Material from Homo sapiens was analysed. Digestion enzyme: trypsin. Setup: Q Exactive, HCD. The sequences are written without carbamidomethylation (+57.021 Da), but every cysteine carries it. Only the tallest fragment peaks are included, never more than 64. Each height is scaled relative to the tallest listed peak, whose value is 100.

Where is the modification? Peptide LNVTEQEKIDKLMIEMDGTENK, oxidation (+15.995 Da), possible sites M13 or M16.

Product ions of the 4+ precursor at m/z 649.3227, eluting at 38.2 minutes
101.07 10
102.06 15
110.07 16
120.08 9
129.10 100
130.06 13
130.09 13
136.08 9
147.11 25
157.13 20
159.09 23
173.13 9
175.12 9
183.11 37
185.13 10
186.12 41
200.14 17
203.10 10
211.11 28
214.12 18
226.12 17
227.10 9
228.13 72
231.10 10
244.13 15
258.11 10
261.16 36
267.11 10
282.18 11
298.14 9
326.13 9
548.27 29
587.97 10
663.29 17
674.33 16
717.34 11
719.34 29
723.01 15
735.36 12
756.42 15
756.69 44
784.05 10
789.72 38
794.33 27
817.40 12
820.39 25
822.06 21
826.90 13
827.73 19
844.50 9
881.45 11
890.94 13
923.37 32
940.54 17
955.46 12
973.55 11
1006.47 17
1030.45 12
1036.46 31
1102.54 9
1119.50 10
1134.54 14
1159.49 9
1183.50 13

The ion evidence from y7 at 794.33, y8 at 923.37 and y9 at 1036.46 matches a modified M13 and not a modification on M16. M13 is the site: LNVTEQEKIDKLM(ox)IEMDGTENK.

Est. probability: 99%
Marked peaks:
imm(Q)	101.07
imm(E)	102.06
y1-H2O	129.10
y1-NH3	130.09
y1	147.11
int. NV-CO	186.12
a2	200.14
int. TE-CO	203.10
b2-NH3	211.11
int. NV	214.12
b2	228.13
int. TE	231.10
y2-NH3	244.13
int. EQ	258.11
y2	261.16
y5	548.27
y6	663.29
y18^3	723.01
y19^3	756.69
y20^3	789.72
y7	794.33
y14^2	826.90
y21^3	827.73
y15^2	890.94
y8	923.37
y16^2	955.46
y9	1036.46
y19-CH4SO^2	1102.54
y10-CH4SO	1119.50
y19^2	1134.54
y10	1183.50